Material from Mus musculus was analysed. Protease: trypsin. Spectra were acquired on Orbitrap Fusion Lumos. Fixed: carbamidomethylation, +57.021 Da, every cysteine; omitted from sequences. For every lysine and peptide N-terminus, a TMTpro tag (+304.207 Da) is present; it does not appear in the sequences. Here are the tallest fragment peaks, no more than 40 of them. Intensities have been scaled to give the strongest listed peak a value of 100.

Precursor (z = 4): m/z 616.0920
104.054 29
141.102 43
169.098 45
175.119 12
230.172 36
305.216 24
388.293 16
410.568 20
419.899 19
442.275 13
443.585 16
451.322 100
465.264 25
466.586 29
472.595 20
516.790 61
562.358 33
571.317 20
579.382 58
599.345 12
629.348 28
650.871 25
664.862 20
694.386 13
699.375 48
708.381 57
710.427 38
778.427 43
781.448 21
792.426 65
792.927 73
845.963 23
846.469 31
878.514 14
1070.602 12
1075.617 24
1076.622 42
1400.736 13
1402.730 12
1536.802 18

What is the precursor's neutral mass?
Multiplying (m/z − 1.00728) by 4 gives a neutral mass of 2460.339 Da.

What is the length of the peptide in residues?
Residue count: 17.

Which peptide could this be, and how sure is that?
HEARPHPQASPAPAMQK (firm)

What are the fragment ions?
104.054 is M immonium, 141.102 is int. PA-CO, 169.098 is int. PA, 305.216 is tag ion, 419.899 is b_8+++, 442.275 is b_1, 451.322 is y_1, 472.595 is b_10+++, 516.790 is b_6++, 562.358 is y_2-NH3, 571.317 is b_2, 579.382 is y_2, 629.348 is b_8++, 664.862 is b_9++, 699.375 is b_10-H2O++, 708.381 is b_10++, 710.427 is y_3, 792.426 is b_12++, 792.927 is b_12++ iso1, 878.514 is y_5